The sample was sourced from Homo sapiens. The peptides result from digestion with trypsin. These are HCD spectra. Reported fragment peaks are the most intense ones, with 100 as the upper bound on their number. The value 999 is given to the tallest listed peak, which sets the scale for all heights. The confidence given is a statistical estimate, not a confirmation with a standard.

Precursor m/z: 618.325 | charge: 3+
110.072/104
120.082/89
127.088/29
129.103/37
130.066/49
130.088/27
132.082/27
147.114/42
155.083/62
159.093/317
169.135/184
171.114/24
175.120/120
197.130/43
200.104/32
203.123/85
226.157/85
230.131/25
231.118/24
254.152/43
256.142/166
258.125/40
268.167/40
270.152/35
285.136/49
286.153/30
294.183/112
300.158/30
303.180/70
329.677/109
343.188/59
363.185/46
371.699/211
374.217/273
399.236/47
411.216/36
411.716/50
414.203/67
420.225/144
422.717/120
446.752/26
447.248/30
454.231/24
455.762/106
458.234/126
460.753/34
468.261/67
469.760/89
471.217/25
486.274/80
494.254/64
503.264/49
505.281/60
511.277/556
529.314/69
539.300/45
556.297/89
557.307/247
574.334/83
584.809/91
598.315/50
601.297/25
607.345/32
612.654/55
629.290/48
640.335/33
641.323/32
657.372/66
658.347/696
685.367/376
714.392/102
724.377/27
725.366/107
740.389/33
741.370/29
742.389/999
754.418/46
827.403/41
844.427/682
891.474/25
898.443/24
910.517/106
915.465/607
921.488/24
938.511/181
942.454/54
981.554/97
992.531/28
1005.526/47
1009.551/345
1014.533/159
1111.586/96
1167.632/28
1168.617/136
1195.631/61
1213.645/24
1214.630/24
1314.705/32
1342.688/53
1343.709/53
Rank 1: RELSAQGPVAWFHAQR, probability 99%
PTMs: none | Intensity explained: 88% | Neutral mass: 1851.953 Da
Fragment matches: y1+ at 175.120 | y2+ at 303.180 | y3+ at 374.217 | y4+ at 511.277 | y4++ at 256.142 | y5+ at 658.347 | y5++ at 329.677 | y6+ at 844.427 | y6++ at 422.717 | y7+ at 915.465 | y7++ at 458.234 | y8+ at 1014.533 | y9+ at 1111.586 | y9++ at 556.297 | y10+ at 1168.617 | y10++ at 584.809 | b2+ at 286.153 | b3+ at 399.236 | b4+ at 486.274 | b5+ at 557.307 | b6+ at 685.367 | b6++ at 343.188 | b7+ at 742.389 | b7++ at 371.699 | b8++ at 420.225 | b9+ at 938.511 | b9++ at 469.760 | b10+ at 1009.551 | b10++ at 505.281 | b11+ at 1195.631 | b11++ at 598.315 | b12+ at 1342.688 | b13++ at 740.389 | y4-NH3+ at 494.254 | y5-NH3+ at 641.323 | y6-NH3+ at 827.403 | y6-NH3++ at 414.203 | y7-NH3+ at 898.443 | b4-H2O+ at 468.261 | b5-H2O+ at 539.300 | b5-H2O++ at 270.152 | b7-H2O+ at 724.377 | b7-NH3+ at 725.366 | b7-NH3++ at 363.185 | b8-H2O++ at 411.216 | b8-NH3++ at 411.716 | b9-NH3+ at 921.488 | b9-H2O++ at 460.753 | b10-NH3+ at 992.531 | a5+ at 529.314 | a6+ at 657.372 | a7+ at 714.392 | a9+ at 910.517 | a10+ at 981.554 | a11+ at 1167.632 | a12+ at 1314.705 | precursor-NH3+++ at 612.654 | int(GP-CO) at 127.088 | int(GP) at 155.083 | int(PV-CO) at 169.135 | int(VA) at 171.114 | int(PV) at 197.130 | int(AQ) at 200.104 | int(AW-CO) at 230.131 | int(GPV) at 254.152 | int(AW) at 258.125 | int(PVA) at 268.167 | int(FH) at 285.136 | int(WFH) at 471.217 | Imm-H at 110.072 | Imm-F at 120.082 | Imm-W at 159.093